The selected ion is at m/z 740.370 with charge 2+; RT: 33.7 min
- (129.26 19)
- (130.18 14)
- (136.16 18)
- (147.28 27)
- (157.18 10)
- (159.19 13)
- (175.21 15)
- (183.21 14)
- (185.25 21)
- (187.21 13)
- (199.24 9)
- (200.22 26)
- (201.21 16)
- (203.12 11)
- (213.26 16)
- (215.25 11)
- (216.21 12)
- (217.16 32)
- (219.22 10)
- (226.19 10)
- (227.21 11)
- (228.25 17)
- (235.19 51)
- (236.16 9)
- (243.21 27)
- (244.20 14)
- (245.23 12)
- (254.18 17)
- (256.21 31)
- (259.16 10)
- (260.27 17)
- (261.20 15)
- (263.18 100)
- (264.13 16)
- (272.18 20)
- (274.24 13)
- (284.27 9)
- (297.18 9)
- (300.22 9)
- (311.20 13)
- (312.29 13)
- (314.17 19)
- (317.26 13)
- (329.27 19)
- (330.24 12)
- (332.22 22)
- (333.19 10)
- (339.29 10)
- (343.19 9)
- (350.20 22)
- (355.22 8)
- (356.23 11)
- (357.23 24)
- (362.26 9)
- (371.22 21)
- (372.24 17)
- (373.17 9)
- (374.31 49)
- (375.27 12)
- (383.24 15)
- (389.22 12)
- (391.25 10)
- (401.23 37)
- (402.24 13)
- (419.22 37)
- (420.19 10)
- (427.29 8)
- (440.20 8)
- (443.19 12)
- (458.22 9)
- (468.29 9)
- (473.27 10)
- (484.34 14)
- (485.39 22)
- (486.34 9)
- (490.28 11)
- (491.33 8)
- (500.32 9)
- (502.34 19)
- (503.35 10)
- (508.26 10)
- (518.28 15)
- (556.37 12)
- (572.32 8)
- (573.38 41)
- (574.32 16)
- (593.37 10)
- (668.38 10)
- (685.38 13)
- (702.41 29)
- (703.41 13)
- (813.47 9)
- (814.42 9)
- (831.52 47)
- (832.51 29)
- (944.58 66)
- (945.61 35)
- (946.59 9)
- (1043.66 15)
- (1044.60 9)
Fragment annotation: 147.28 [y1], 235.19 [a2], 243.21 [y2-NH3], 260.27 [y2], 263.18 [b2], 332.22 [b3-H2O], 350.20 [b3], 357.23 [y3-NH3], 374.31 [y3], 375.27 [y3 isotope], 419.22 [b4-H2O], 420.19 [b4-H2O isotope], 484.34 [y4-H2O], 502.34 [y4], 508.26 [a5], 518.28 [b5-H2O], 556.37 [y5-NH3], 573.38 [y5], 574.32 [y5 isotope], 685.38 [y6-NH3], 702.41 [y6], 703.41 [y6 isotope], 813.47 [y7-H2O], 831.52 [y7], 832.51 [y7 isotope], 944.58 [y8], 945.61 [y8 isotope], 1043.66 [y9], 1044.60 [y9 isotope]
Possible identities:
1) FDSSVIEEAQNLK: high, 99%
Elemental formula: C64H102N16O24
Monoisotopic mass: 1478.7253 Da
Cleavages seen: 11 of 12
Species: Apis mellifera
Observed mass: 1478.725 Da
Cleavage: one end was not made by the enzyme
Residues whose order the peaks leave open: F1-D2

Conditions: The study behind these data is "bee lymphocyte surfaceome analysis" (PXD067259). The origin of the sample is Apis mellifera. Recorded for this sample: material: hemocytes; extract: cell-surface tryptic shaving peptides. Enzyme: trypsin. Fragmentation by HCD; spectra measured on Orbitrap Exploris 240. Fragment masses are of low resolution, good to about 0.5 m/z.